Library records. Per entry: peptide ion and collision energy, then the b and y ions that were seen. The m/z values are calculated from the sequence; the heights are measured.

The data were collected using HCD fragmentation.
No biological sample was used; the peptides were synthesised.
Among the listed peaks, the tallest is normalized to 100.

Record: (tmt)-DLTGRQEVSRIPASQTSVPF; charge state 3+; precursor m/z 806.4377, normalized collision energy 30
263.139 | 100.0 y2; 345.197 | 5.0 b1; 362.207 | 2.0 y3
386.729 | 4.0 b5++; 515.280 | 3.0 b7++; 686.381 | 61.0 b10++
742.923 | 2.0 b11++; 934.513 | 1.0 b15++; 985.037 | 2.0 b16++
1028.553 | 13.0 b17++; 1029.553 | 12.0 b7; 1078.087 | 15.0 b18++

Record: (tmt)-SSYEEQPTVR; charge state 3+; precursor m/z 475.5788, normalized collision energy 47
175.119 | 100.0 y1; 236.648 | 6.0 y4++; 274.187 | 21.0 y2
375.235 | 29.0 y3; 472.288 | 93.0 y4; 567.298 | 44.0 b3
600.346 | 15.0 y5; 696.340 | 15.0 b4; 729.389 | 10.0 y6

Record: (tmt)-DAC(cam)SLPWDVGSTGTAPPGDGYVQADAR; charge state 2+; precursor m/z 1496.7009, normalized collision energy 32
175.119 | 8.0 y1; 246.156 | 64.0 y2; 345.197 | 24.0 b1
361.183 | 5.0 y3; 416.234 | 8.0 b2; 432.220 | 5.0 y4
560.279 | 9.0 y5; 576.265 | 17.0 b3; 659.347 | 5.0 y6
663.297 | 56.0 b4; 776.381 | 100.0 b5; 873.434 | 5.0 b6
879.432 | 88.0 y8; 994.459 | 3.0 y9; 1051.480 | 3.0 y10
1059.513 | 11.0 b7; 1148.533 | 11.0 y11; 1174.540 | 49.0 b8
1245.586 | 55.0 y12; 1273.608 | 12.0 b9; 1330.630 | 3.0 b10
1417.671 | 4.0 y14; 1474.692 | 8.0 y15; 1518.710 | 3.0 b12
1575.731 | 3.0 b13; 1676.779 | 4.0 b14; 1719.793 | 4.0 y18
1747.816 | 8.0 b15; 1818.862 | 5.0 y19

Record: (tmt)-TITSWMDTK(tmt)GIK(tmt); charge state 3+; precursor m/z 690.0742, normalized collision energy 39
331.218 | 40.0 b1; 376.276 | 77.0 y1; 444.302 | 17.0 b2
452.323 | 7.0 y4++; 489.360 | 16.0 y2; 502.847 | 100.0 y5++
545.350 | 19.0 b3; 546.381 | 29.0 y3; 560.361 | 8.0 y6++
625.881 | 9.0 y7++; 632.382 | 16.0 b4; 718.920 | 8.0 y8++
761.921 | 6.0 b9++; 762.436 | 20.0 y9++; 812.960 | 17.0 y10++
818.461 | 7.0 b5; 846.973 | 7.0 b11++; 869.502 | 10.0 y11++
1064.528 | 19.0 b7

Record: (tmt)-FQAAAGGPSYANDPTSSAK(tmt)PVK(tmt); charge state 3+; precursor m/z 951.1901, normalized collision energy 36
376.276 | 17.0 y1; 377.239 | 13.0 b1; 465.331 | 5.0 y4++
475.344 | 2.0 y2; 500.850 | 4.0 y5++; 505.297 | 18.0 b2
544.366 | 5.0 y6++; 572.397 | 47.0 y3; 576.334 | 19.0 b3
587.882 | 8.0 y7++; 638.405 | 2.0 y8++; 647.371 | 27.0 b4
686.932 | 100.0 y9++; 718.409 | 25.0 b5; 744.445 | 6.0 y10++
775.430 | 16.0 b6; 801.467 | 17.0 y11++; 832.451 | 27.0 b7
836.985 | 5.0 y12++; 918.517 | 3.0 y13++; 929.655 | 8.0 y4
1000.692 | 5.0 y5; 1010.559 | 5.0 y15++; 1016.536 | 11.0 b9
1039.070 | 3.0 y16++; 1067.581 | 5.0 y17++; 1087.724 | 6.0 y6
1103.099 | 4.0 y18++; 1138.618 | 3.0 y19++; 1140.587 | 8.0 b19++
1174.137 | 2.0 y20++; 1174.756 | 5.0 y7; 1179.600 | 6.0 b10
1238.647 | 3.0 b21++; 1250.637 | 5.0 b11; 1275.804 | 3.0 y8
1364.680 | 4.0 b12; 1372.856 | 15.0 y9; 1479.707 | 22.0 b13
1487.883 | 2.0 y10; 1601.926 | 2.0 y11; 1672.963 | 2.0 y12

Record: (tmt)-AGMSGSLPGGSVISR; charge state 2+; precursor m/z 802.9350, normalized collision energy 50
175.119 | 94.0 y1; 262.151 | 25.0 y2; 301.207 | 82.0 b1
358.229 | 100.0 b2; 375.235 | 9.0 y3; 474.303 | 6.0 y4
489.269 | 56.0 b3; 561.336 | 3.0 y5; 576.301 | 45.0 b4
618.357 | 3.0 y6; 633.323 | 71.0 b5; 675.378 | 5.0 y7
720.355 | 99.0 b6; 772.431 | 14.0 y8; 833.439 | 18.0 b7
885.515 | 2.0 y9; 987.513 | 3.0 b9; 1029.569 | 1.0 y11
1044.535 | 2.0 b10

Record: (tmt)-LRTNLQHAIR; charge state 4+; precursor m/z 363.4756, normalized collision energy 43
175.119 | 100.0 y1; 248.653 | 11.0 y4++; 250.181 | 16.0 b2++
288.203 | 39.0 y2; 300.705 | 9.0 b3++; 343.254 | 14.0 b1
357.727 | 70.0 b4++; 359.240 | 91.0 y3; 369.224 | 4.0 y6++
414.269 | 9.0 b5++; 478.298 | 12.0 b6++; 496.299 | 19.0 y4
600.403 | 3.0 b3; 624.358 | 3.0 y5; 714.446 | 10.0 b4
827.530 | 2.0 b5

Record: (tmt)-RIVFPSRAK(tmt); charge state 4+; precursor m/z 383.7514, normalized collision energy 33
193.639 | 26.5 b1++; 299.716 | 8.8 b3++; 312.194 | 10.3 y6+++
345.727 | 5.9 y4++; 362.564 | 14.7 b7+++; 373.250 | 42.7 b4++
376.276 | 44.1 y1; 386.243 | 5.9 b8+++; 394.253 | 100.0 y5++
421.776 | 2.9 b5++; 447.313 | 38.2 y2; 465.292 | 16.2 b6++
467.787 | 50.0 y6++; 517.321 | 20.6 y7++; 573.863 | 11.8 y8++
598.424 | 2.9 b3; 745.492 | 2.9 b4